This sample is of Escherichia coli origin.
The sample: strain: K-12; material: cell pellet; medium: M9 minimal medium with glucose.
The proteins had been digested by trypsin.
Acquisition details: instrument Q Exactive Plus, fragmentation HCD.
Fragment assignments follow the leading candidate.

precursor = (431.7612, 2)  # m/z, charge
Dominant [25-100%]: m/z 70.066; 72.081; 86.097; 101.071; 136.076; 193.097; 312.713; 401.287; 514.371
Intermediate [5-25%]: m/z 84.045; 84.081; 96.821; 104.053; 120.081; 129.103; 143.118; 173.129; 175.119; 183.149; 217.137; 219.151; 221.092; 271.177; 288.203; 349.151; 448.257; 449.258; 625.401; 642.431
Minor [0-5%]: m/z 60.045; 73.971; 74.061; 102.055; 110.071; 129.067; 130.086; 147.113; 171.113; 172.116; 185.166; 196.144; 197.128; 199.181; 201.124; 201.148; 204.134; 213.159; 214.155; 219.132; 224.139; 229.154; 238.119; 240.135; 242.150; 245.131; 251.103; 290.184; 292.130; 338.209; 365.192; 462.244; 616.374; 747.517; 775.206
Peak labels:
imm(Q-NH3)	84.05
imm(L/I)	86.10
imm(Q)	101.07
imm(Y)	136.08
y1	175.12
a2	193.10
internal-QL-CO	214.16
b2	221.09
internal-QL	242.15
y2-NH3	271.18
y2	288.20
internal-YQ	292.13
b3	349.15
y3	401.29
y4	514.37
y5-NH3	625.40
y5	642.43
Possible identities: {"GYQLILR": 0.99}
Molecular formula: C40H67N11O10; Precursor mass error: +0.7 ppm; Explained intensity: 62%; Stretches of unproven order: G1-Y2